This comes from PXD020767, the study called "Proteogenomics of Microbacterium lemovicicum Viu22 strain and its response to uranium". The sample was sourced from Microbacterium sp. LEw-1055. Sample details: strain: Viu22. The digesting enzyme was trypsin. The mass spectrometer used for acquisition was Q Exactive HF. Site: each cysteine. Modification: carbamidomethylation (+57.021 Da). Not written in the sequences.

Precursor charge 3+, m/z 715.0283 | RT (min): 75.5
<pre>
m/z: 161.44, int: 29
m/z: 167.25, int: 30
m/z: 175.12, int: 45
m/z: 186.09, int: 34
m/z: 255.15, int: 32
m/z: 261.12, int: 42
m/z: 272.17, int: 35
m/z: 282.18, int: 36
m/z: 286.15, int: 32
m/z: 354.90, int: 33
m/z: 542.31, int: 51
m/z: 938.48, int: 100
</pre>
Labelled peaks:
ion	m/z
y1	175.12
y2	272.17
y6	542.31
y10	938.48
b2	261.12
y2-NH3	255.15
internal-GQ	186.09
internal-PLA	282.18
Shortlist:
- YPLALGQGNFGSPGNQGAAAPR (prob. 60%)
- something unlisted (prob. 40%)
Observed mass: 2142.063 Da